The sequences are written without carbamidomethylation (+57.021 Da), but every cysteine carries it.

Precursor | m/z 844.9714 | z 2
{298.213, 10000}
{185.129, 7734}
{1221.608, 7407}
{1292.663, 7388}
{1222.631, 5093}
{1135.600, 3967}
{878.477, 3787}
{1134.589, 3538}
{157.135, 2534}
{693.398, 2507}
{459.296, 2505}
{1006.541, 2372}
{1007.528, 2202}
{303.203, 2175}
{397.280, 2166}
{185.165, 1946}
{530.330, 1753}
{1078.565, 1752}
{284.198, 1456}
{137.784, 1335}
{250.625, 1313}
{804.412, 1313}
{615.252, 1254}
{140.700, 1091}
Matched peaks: y3 +GVK at 303.203, y5 +GV at 459.296, y6 +A at 530.330, y7 +Y at 693.398, y9 +GQ at 878.477, y10 +Q at 1006.541, y12 +GA at 1134.589, y13 +S at 1221.608, y14 +A at 1292.663, b2 +AI at 185.129, b3 +L at 298.213, b4 +V at 397.280, a2 at 157.135, int LVA at 284.198, y12 isotope at 1135.600
Peptide call: AILVASGAQGQYAGVGVK
How sure: 99%
Mods: none
Molecular formula: C75H125N21O23
Calculated monoisotopic mass: 1687.9257 Da
Precursor mass error: +1.5 ppm
Explained intensity: 78%
Protein's organism: Aspergillus oryzae
Order not shown by the fragments: A1-I2, G7-A8, G10-Q11, G14-V15, G16-K18

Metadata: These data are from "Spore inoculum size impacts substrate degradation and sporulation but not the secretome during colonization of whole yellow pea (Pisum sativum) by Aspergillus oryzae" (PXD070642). The study's record names Lathyrus oleraceus and Aspergillus oryzae RIB40. Proteins were subjected to digestion with trypsin. Which instrument? Orbitrap Exploris 480.